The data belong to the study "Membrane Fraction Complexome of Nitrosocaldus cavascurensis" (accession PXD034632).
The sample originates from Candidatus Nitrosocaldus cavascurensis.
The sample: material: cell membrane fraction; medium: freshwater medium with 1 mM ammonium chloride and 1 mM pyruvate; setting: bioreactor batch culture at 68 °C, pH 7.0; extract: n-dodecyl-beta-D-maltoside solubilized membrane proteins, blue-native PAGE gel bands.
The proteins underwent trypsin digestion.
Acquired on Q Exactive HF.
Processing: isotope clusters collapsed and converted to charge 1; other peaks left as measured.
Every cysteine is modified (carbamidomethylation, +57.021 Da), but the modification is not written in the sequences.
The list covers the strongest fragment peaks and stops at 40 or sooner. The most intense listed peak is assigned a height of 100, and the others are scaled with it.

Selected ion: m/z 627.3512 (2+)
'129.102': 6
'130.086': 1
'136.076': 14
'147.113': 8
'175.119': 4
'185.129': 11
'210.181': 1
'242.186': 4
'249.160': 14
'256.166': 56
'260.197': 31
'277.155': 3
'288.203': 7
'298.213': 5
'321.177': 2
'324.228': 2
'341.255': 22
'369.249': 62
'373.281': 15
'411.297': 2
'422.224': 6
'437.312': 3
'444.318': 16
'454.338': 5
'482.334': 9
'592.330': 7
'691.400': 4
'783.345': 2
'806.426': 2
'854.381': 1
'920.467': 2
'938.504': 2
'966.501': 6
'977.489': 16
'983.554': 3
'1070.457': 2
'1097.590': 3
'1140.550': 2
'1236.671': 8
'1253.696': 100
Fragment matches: 1253.696 = precursor | 288.203 = y_2 | 966.501 = b_8 | 175.119 = y_1 | 983.554 = y_8 | 1097.590 = y_9 | 938.504 = a_8
Call: RNPELINELR
Conf.: 0.90
Alternative assignments: none found
Calculated monoisotopic mass: 1252.6888 Da; Precursor error: -0.7 ppm; Matched intensity: 27%; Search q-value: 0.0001; Source protein: Uncharacterized protein (NCAV_1485, A0A2K5ASN8); Protein positions: 101-110; Protein's organism: Candidatus Nitrosocaldus; Neutral mass: 1252.688 Da; Residues the ladder does not order: P3-E8